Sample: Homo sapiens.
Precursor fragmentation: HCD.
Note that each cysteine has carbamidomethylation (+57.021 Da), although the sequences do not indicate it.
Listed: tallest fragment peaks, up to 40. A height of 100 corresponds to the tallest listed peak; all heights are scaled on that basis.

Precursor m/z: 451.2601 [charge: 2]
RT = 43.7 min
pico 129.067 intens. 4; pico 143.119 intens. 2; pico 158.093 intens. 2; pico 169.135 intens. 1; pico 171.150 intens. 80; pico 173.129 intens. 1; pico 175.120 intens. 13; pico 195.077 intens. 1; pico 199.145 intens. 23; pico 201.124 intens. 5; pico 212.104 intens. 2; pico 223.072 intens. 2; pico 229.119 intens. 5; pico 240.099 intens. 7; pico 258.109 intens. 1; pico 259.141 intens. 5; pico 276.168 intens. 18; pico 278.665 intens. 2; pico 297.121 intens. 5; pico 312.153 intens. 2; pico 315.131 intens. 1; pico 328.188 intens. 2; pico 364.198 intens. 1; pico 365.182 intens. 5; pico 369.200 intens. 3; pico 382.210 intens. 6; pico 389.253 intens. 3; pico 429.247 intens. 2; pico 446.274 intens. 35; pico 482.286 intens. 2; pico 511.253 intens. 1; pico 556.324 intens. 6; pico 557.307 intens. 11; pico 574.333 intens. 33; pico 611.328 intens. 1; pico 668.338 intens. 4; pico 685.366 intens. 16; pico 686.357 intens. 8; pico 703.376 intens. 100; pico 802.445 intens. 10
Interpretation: VVEQGITR (prob. 0.99)
Mods: none | Chemical formula: C38H68N12O13 | Protein: Small ribosomal subunit protein mS29 (DAP3, P51398) | Position in protein: 225-232 | Order not fixed by the main ion series: none
Assignments: [(175.120, "y1"), (276.168, "y2"), (389.253, "y3"), (446.274, "y4"), (574.333, "y5"), (703.376, "y6"), (802.445, "y7"), (199.145, "b2"), (328.188, "b3"), (158.093, "y1-NH3"), (259.141, "y2-NH3"), (429.247, "y4-NH3"), (556.324, "y5-H2O"), (557.307, "y5-NH3"), (278.665, "y5-H2O 2+"), (685.366, "y6-H2O"), (171.150, "a2"), (201.124, "internal-VE-CO"), (229.119, "internal-VE"), (240.099, "internal-EQ-H2O"), (258.109, "internal-EQ"), (297.121, "internal-EQG-H2O"), (315.131, "internal-EQG")]